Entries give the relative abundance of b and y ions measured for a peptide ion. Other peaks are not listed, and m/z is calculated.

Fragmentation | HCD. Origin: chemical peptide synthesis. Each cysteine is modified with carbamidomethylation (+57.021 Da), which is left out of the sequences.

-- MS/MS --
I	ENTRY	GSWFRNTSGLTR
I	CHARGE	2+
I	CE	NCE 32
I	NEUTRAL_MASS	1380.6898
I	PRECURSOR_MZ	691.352
      Product m/z RelativeIntensity             label
-----------------------------------------------------
          175.119               100              y(1)
          748.395                50              y(7)
         1106.538                26             b(10)
          634.352                24              y(6)
          533.304                20              y(5)
          993.454                20              b(9)
         1207.585                18             b(11)
          331.140                15              b(3)
          276.167                12              y(2)
          446.272                11              y(4)
          526.286                 9            y(9)++
          936.432                 9              b(8)
          619.325                 8           y(10)++
          849.400                 6              b(7)
          604.296                 5           b(11)++
          452.752                 4            y(8)++
          389.251                 3              y(3)
          478.208                 3              b(4)
          662.841                 3           y(11)++
          145.061                 2              b(2)
          497.230                 2            b(9)++
          904.496                 2              y(8)

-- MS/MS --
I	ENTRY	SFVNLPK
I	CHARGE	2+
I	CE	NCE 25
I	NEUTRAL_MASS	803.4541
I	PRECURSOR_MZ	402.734
      Product m/z RelativeIntensity             label
-----------------------------------------------------
          570.361               100              y(5)
          244.166                38              y(2)
          235.108                28              b(2)
          471.293                21              y(4)
          717.429                 8              y(6)
          357.250                 7              y(3)
          359.218                 6            y(6)++
          147.113                 2              y(1)
          334.176                 2              b(3)
          285.684                 1            y(5)++
          448.219                 1              b(4)

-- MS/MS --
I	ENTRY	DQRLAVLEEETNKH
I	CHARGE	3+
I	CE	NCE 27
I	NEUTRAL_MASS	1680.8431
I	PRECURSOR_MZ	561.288
      Product m/z RelativeIntensity             label
-----------------------------------------------------
          592.301               100           b(10)++
          683.383                79              b(6)
          584.315                35              b(5)
          757.348                35              y(6)
          156.077                33              y(1)
          796.468                33              b(7)
          641.836                31           y(11)++
          886.390                27              y(7)
          500.241                26            y(8)++
          379.177                21            y(6)++
          443.699                21            y(7)++
          628.305                20              y(5)
          499.262                19              y(4)
          925.510                13              b(8)
          342.195                10            b(6)++
          398.737                10            b(7)++
          314.656                 9            y(5)++
          463.259                 9            b(8)++
          292.661                 8            b(5)++
          999.474                 7              y(8)
          398.215                 6              y(3)
          527.780                 6            b(9)++
          642.825                 6           b(11)++
          513.278                 5              b(4)
          549.775                 5            y(9)++
          244.093                 3              b(2)
          250.135                 3            y(4)++
         1054.553                 3              b(9)
         1183.595                 3             b(10)
          284.172                 2              y(2)
          400.194                 2              b(3)
          719.886                 1           y(12)++

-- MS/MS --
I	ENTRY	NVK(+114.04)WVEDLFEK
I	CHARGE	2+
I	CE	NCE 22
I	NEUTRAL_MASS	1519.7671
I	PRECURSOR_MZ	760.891
      Product m/z RelativeIntensity             label
-----------------------------------------------------
          654.335               100            y(9)++
         1065.525                99              y(8)
          456.257                63              b(3)
          703.869                46           y(10)++
         1307.663                33              y(9)
          879.446                32              y(7)
          780.377                18              y(6)
          214.119                15              b(2)
          642.336                15              b(4)
          741.404                13              b(5)
          147.113                12              y(1)
          276.155                12              y(2)
          651.335                12              y(5)
         1245.626                 9              b(9)
          870.447                 8              b(6)
          423.224                 7              y(3)
         1098.558                 7              b(8)
          536.308                 6              y(4)
          985.474                 6              b(7)

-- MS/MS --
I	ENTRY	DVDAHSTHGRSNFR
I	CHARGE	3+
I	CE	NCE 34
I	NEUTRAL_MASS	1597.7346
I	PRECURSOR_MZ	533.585
      Product m/z RelativeIntensity             label
-----------------------------------------------------
          692.827               100           y(12)++
          531.265                57            y(9)++
          599.795                53           y(10)++
          635.313                39           y(11)++
          330.130                16              b(3)
          215.103                15              b(2)
          175.119                 7              y(1)
          487.749                 7            y(8)++
          368.696                 3            y(6)++
          437.226                 3            y(7)++
          523.262                 3              y(4)
          538.226                 3              b(5)
          401.167                 2              b(4)
          582.263                 2           b(11)++